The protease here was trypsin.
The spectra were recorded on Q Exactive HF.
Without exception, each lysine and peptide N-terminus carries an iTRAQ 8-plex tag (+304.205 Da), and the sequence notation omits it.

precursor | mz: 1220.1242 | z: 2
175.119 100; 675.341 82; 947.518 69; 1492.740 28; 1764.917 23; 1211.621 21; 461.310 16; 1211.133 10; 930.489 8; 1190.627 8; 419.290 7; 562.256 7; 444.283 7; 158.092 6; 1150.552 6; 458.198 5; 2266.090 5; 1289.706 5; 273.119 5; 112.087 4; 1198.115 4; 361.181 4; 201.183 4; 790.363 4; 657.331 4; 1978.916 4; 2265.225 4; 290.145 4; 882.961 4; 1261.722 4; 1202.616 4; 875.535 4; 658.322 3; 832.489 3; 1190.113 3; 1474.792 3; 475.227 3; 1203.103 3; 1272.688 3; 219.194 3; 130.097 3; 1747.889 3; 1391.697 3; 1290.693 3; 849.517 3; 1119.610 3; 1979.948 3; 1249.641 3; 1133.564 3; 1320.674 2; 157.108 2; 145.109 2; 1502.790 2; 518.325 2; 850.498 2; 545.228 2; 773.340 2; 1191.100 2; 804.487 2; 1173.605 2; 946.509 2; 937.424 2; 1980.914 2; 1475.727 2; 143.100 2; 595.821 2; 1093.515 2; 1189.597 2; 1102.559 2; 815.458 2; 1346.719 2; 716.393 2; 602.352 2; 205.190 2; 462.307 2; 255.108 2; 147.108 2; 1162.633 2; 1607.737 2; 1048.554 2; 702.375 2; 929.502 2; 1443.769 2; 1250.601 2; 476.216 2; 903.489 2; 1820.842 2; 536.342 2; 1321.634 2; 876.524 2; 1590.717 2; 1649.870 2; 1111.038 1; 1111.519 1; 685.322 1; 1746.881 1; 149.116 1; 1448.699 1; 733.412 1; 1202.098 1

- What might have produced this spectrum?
    RGTGGVDTAAVGGVFDISNADR 0.99

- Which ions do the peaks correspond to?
  112.087 = R-NH3 immonium; 157.108 = y1-H2O; 158.092 = y1-NH3; 175.119 = y1; 273.119 = y2-NH3; 290.145 = y2; 361.181 = y3; 458.198 = y4-NH3; 461.310 = b1; 475.227 = y4; 518.325 = b2; 545.228 = y5-NH3; 562.256 = y5; 602.352 = b3-NH3; 657.331 = y6-H2O; 658.322 = y6-NH3; 675.341 = y6; 702.375 = b13 2+; 716.393 = b5-NH3; 733.412 = b5; 773.340 = y7-NH3; 790.363 = y7; 815.458 = b6-NH3; 832.489 = b6; 882.961 = b16 2+; 929.502 = b7-H2O; 930.489 = b7-NH3; 937.424 = y8; 947.518 = b7; 1048.554 = b8; 1093.515 = y10; 1102.559 = b9-NH3; 1119.610 = b9; 1150.552 = y11; 1173.605 = b10-NH3; 1190.627 = b10; 1211.133 = precursor-H2O 2+; 1211.621 = precursor-NH3 2+; 1249.641 = y12; 1272.688 = b11-NH3; 1289.706 = b11; 1320.674 = y13; 1346.719 = b12; 1391.697 = y14; 1475.727 = y15-NH3; 1492.740 = y15; 1590.717 = y16-NH3; 1607.737 = y16; 1649.870 = b15; 1746.881 = b16-H2O; 1747.889 = b16-NH3; 1764.917 = b16; 1820.842 = y19; 1978.916 = y21

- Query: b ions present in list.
  b1, b2, b5, b6, b7, b8, b9, b10, b11, b12, b13, b15 and b16.

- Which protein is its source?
  creatine kinase (CKB, A0A3Q1GU17), residues 379 to 400; the same sequence is also encoded elsewhere (other genes: 2).